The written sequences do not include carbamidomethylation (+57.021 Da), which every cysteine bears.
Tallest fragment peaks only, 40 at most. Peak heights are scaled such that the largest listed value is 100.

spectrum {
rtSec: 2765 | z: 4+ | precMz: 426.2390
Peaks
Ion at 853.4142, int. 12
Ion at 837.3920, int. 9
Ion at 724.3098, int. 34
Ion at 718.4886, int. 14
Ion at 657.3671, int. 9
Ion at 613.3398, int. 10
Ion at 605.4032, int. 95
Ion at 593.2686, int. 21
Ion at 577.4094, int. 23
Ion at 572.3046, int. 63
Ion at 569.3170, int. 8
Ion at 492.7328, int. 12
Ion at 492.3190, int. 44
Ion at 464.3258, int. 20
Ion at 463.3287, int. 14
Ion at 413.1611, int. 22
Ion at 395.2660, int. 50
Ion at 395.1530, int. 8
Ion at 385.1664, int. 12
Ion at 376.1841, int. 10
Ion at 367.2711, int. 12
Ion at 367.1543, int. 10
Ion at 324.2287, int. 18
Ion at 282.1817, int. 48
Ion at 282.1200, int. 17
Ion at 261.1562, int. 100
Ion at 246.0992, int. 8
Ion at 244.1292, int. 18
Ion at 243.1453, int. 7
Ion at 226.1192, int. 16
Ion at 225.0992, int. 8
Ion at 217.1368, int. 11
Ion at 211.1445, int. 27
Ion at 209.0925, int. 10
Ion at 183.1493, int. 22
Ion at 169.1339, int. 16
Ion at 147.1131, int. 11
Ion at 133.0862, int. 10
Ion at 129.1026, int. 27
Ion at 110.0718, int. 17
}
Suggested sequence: LPIAPLIMGSHPVDNK [0.98]
Monoisotopic mass: 1700.9284 Da
Matched intensity: 77%
Protein: Mediator of RNA polymerase II transcription subunit 1 (MED1, Q15648)
Position in protein: 268-283
Organism: Homo sapiens
Observed mass: 1700.927 Da
Stretches of unproven order: L1-P2, G9-H11, P12-V13
Labelled peaks: 110.07 (imm H), 129.10 (y1-H2O), 147.11 (y1), 183.15 (a2), 211.14 (b2), 225.10 (SH internal), 243.15 (y2-H2O), 244.13 (y2-NH3), 261.16 (y2), 282.12 (GSH internal), 282.18 (PIA internal), 324.23 (b3), 367.27 (a4), 376.18 (y3), 395.27 (b4), 413.16 (MGSH internal), 464.33 (a5), 492.32 (b5), 492.73 (y9++), 572.30 (y5), 577.41 (a6), 605.40 (b6), 718.49 (b7), 853.41 (y8)

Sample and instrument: Sample organism: Homo sapiens. Proteolytic enzyme: trypsin. The fragmentation method was HCD.